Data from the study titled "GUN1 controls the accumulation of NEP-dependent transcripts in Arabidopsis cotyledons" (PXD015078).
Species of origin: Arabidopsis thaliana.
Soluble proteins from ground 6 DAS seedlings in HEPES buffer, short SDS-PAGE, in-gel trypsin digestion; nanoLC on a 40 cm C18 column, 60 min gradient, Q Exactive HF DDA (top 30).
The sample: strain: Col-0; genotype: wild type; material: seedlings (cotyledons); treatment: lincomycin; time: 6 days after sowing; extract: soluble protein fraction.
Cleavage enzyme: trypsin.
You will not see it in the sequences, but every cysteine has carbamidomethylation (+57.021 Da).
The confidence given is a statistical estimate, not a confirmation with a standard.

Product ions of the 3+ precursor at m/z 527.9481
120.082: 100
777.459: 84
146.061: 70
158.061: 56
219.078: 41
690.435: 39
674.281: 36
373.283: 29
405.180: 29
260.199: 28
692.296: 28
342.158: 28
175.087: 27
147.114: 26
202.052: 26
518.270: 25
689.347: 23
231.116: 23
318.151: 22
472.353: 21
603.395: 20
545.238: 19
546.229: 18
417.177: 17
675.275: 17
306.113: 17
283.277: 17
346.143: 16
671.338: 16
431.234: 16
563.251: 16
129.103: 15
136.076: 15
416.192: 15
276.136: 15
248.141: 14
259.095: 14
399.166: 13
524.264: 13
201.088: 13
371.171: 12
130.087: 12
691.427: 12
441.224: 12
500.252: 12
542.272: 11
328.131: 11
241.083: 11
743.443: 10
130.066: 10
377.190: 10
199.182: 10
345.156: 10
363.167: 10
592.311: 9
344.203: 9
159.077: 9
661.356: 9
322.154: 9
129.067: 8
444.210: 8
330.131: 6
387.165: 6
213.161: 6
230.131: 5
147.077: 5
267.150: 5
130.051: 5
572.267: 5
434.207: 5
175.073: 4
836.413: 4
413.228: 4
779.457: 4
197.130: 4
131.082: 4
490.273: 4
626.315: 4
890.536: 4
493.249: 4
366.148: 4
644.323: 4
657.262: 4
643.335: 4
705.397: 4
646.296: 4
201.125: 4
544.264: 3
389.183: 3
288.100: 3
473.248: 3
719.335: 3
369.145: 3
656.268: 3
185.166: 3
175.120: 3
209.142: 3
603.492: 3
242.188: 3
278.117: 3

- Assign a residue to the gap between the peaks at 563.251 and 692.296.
  The gap amounts to 129.045; the matching residue is glutamate (E) at residue mass 129.043.

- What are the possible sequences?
  QFSAEEISSMVLIK (confidence 99%)

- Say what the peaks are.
  147.11 = y1; 260.20 = y2; 373.28 = y3; 472.35 = y4; 603.40 = y5; 690.44 = y6; 777.46 = y7; 890.54 = y8; 276.14 = b2; 363.17 = b3; 434.21 = b4; 563.25 = b5; 692.30 = b6; 129.10 = y1-H2O; 130.09 = y1-NH3; 242.19 = y2-H2O; 345.16 = b3-H2O; 346.14 = b3-NH3; 416.19 = b4-H2O; 417.18 = b4-NH3; 545.24 = b5-H2O; 546.23 = b5-NH3; 674.28 = b6-H2O; 675.28 = b6-NH3; 248.14 = a2; 131.08 = internal SA-CO; 147.08 = internal SS-CO; 159.08 = internal SA; 175.07 = internal SS; 185.17 = internal VL-CO; 201.09 = internal AE; 201.13 = internal IS; 213.16 = internal VL; 231.12 = internal MV; 241.08 = internal EE-H2O; 259.10 = internal EE; 306.11 = internal SSM; 318.15 = internal SMV; 330.13 = internal AEE; 344.20 = internal MVL; 431.23 = internal SMVL; 120.08 = imm. F

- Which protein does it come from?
  Heat shock 70 kDa protein 4 (HSP70-4, Q9LHA8), residues 117 to 130 (other genes whose proteins hold it: 1).

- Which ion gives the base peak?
  m/z 120.082 is imm. F: the immonium ion of phenylalanine.

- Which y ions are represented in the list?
  y1, y2, y3, y4, y5, y6, y7 and y8.